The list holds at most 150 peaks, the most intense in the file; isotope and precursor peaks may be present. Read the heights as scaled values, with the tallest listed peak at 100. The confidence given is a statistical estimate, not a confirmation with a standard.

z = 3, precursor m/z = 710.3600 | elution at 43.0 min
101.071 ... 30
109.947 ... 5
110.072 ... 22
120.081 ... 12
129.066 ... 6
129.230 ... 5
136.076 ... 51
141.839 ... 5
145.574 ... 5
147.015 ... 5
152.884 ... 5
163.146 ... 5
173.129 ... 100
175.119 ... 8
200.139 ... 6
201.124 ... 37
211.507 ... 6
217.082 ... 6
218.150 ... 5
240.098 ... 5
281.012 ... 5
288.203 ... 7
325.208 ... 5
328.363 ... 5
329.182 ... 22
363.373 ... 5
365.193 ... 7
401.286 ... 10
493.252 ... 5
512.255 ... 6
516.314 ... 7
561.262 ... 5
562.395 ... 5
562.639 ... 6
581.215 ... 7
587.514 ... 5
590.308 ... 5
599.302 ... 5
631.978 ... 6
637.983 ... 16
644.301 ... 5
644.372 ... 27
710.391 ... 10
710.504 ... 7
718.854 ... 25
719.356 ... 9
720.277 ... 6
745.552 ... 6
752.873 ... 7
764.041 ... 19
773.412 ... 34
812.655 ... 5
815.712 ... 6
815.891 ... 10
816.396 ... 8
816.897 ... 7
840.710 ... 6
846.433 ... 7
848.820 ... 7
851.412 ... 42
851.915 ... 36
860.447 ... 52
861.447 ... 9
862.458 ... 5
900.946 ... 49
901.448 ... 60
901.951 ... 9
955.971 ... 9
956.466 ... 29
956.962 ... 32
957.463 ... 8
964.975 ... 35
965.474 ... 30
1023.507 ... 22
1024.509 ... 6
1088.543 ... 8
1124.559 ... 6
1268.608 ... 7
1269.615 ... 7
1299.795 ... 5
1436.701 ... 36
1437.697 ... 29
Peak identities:
- immonium Q, 101.071
- immonium H, 110.072
- internal AG, 129.066
- immonium Y, 136.076
- a2, 173.129
- y1, 175.119
- b2, 201.124
- internal SE, 217.082
- y2, 288.203
- b3, 329.182
- internal VAGH, 365.193
- y3, 401.286
- y8 2+, 512.255
- y4, 516.314
- y5, 644.372
- y13 2+, 718.854
- y13 2+ isotope, 719.356
- y6, 773.412
- y15 2+, 815.891
- y15 2+ isotope, 816.396
- y15 2+ 2nd isotope, 816.897
- y16 2+, 851.412
- y16 2+ isotope, 851.915
- y7, 860.447
- y7 isotope, 861.447
- y7 2nd isotope, 862.458
- y17 2+, 900.946
- b10-NH3, 901.448
- y18-H2O 2+, 955.971
- y18-NH3 2+, 956.466
- y18-NH3 2+ isotope, 956.962
- y18-NH3 2+ 2nd isotope, 957.463
- y18 2+, 964.975
- y18 2+ isotope, 965.474
- y8, 1023.507
- y8 isotope, 1024.509
- b12-H2O, 1088.543
- y9, 1124.559
- y11, 1268.608
- b13, 1269.615
- y13, 1436.701
- y13 isotope, 1437.697
Candidate: SLQVAGHPAGSTYSEQDILR, high
Modifications: none | Molecular formula: C91H145N27O32 | Calculated mass: 2128.0549 Da | Bonds covered: 15 of 19 | Protein match: Autism susceptibility gene 2 protein (AUTS2, Q8WXX7) | Species: Homo sapiens

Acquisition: Species of origin: Homo sapiens. Sample conditions: strain: U2OS; material: cells; extract: SUMO-modified peptides enriched; method: Q Exactive HF, fractionated; fraction: fraction 3. MS/MS fragmentation: HCD.